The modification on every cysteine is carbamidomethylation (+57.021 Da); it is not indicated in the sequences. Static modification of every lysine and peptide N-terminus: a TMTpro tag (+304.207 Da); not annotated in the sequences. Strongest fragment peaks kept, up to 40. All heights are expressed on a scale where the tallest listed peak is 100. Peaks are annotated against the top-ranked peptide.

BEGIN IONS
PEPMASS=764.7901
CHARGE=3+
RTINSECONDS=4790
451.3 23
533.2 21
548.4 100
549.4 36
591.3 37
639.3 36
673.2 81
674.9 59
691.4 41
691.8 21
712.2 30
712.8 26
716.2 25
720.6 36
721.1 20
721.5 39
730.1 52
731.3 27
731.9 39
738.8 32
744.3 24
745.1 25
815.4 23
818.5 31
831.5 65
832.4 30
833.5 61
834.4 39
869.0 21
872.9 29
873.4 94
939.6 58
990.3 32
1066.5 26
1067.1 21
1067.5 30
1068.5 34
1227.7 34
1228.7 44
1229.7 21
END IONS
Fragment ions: y2 = 548.4; b14++ = 873.4; y5 = 831.5; b5 = 833.5; b11++ = 731.9; b5 13C = 834.4; y2 13C = 549.4; b9 = 1227.7; y5 13C = 832.4; b13++ or b5-H2O = 815.4; y1 = 451.3
Rank 1: LSSQLPLLAPHPADPK, 0.90
Monoisotopic mass: 2291.3498 Da
Precursor mass error: -0.6 ppm
Matched intensity: 36%
Backbone bonds with an ion: 5 of 15
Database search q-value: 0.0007
Taxon: Streptomyces formicae
Precursor neutral mass: 2291.348 Da
Residues whose order the peaks leave open: L1-L5, P6-A9, P10-H11, P12-D14

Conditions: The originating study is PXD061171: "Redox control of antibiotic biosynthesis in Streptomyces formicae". Sample species: Streptomyces formicae. The sample: material: whole-cell biomass; medium: SFM agar; time: 5 days growth. The proteins were cleaved with trypsin. MS/MS on Orbitrap Eclipse, fragmentation by CID. Fragment masses are of low resolution, good to about 0.5 m/z.